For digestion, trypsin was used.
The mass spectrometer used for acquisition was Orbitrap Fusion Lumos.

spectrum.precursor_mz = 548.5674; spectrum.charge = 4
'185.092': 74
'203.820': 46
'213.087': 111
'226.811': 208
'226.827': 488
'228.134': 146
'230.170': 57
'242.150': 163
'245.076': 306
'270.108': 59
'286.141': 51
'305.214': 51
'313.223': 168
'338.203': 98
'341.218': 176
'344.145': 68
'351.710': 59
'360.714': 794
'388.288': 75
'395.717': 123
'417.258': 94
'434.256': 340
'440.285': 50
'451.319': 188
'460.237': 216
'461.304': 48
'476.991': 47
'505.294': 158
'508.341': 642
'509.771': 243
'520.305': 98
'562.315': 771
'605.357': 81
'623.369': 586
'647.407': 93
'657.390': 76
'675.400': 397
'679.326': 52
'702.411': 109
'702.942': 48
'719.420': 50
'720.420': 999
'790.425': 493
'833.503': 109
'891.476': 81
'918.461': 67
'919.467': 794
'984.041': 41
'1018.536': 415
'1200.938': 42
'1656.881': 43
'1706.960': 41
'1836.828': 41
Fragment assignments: y_4 at 720.420, y_4^2 at 360.714, b_6 at 919.467, b_3 at 562.315, y_2 at 508.341, y_3 at 623.369, b_5 at 790.425, b_7 at 1018.536, b_4 at 675.400, b_1 at 434.256, int DE at 245.076, y_1 at 451.319, int VIAG at 341.218, int AGI at 242.150, b_2 at 505.294, int AGV at 228.134, int PD at 213.087, y_4-H2O at 702.411, y_5 at 833.503, y_5^2 at 417.258, a_4 at 647.407, y_3-H2O at 605.357, a_6 at 891.476, b_4-H2O at 657.390, int PD-CO at 185.092, int DEV at 344.145, int PDG at 270.108, y_4-H2O^2 at 351.710, cleaved tag at 305.214, int GID at 286.141
Likeliest peptide: [TMTpro]-EAGIDEVIAGVLPDGK[TMTpro], probability 0.99
Theoretical neutral mass: 2190.2393 Da
Neutral mass: 2190.240 Da
Order taken from the database: I8-V11